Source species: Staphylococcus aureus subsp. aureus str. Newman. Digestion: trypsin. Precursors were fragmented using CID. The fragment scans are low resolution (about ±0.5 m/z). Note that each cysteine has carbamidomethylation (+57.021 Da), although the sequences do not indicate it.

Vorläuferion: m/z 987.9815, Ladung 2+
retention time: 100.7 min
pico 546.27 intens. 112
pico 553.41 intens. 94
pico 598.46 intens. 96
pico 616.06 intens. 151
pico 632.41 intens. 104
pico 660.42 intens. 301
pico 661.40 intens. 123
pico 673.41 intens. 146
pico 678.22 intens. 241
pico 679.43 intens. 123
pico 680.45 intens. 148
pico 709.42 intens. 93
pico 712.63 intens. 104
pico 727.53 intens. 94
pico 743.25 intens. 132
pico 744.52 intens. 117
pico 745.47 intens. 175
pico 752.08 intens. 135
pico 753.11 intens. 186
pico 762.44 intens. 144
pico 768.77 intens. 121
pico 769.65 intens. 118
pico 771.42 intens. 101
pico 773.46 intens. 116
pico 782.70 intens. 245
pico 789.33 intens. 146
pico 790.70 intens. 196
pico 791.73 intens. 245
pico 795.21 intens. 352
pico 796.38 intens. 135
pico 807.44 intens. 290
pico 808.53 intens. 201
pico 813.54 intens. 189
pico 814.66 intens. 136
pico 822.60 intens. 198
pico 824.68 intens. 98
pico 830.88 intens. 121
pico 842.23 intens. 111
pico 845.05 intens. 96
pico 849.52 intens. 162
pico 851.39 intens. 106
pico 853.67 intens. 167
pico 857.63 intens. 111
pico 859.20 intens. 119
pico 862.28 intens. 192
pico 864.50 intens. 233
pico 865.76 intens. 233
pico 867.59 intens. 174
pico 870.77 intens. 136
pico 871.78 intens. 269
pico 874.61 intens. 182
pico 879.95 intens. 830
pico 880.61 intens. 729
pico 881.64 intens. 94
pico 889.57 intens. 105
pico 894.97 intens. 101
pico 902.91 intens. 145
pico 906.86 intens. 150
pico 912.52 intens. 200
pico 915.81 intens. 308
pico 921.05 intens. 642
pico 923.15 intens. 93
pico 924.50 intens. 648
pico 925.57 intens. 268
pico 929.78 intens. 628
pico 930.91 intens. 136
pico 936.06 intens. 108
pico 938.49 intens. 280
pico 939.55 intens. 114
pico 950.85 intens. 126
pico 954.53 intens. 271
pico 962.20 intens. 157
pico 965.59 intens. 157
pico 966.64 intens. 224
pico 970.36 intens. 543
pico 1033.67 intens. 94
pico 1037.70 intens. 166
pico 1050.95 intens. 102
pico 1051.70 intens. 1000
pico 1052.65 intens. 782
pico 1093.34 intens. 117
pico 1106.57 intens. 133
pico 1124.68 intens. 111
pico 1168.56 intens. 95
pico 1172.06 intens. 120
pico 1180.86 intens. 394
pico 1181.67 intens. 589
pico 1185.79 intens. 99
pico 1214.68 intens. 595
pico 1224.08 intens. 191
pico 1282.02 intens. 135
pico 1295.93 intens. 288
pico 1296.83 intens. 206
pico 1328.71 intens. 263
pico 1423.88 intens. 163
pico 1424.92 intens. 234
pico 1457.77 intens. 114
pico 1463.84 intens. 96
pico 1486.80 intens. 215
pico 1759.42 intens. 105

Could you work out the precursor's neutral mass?
Subtract 1.00728 from the m/z and multiply the result by 2: 1973.948 Da.

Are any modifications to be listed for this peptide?
Yes. Modification(s): a heavy SILAC label on K7.

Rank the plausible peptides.
VAVSQMK[+8.0142]DAIEDQGYDVV (confidence 99%)

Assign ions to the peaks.
1051.70 [b10]; 879.95 [b16^2+]; 1052.65 [b10 isotope]; 924.50 [y8]; 929.78 [b17^2+ or y17-H2O^2+]; 1180.86 [b11]; 795.21 [y7]; 1295.93 [b12]; 938.49 [b9]; 925.57 [y8 isotope]; 1296.83 [b12 isotope]; 867.59 [b8]; 853.67 [y15^2+]; 1037.70 [y9]; 1423.88 [b13]; 849.52 [b8-H2O]; 680.45 [y6]; 796.38 [y7 isotope]; 939.55 [b9 isotope]; 1463.84 [b14-NH3]; 598.46 [b6-H2O]; 1033.67 [b10-H2O]

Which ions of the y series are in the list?
y6, y7, y8, y9 and y15.

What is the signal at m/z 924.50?
You are looking at y8 at m/z 924.50, which corresponds to the last 8 residues (EDQGYDVV), charge 1+.

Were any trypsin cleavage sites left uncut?
Zero.

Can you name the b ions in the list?
b8, b9, b10, b11, b12, b13 and b16.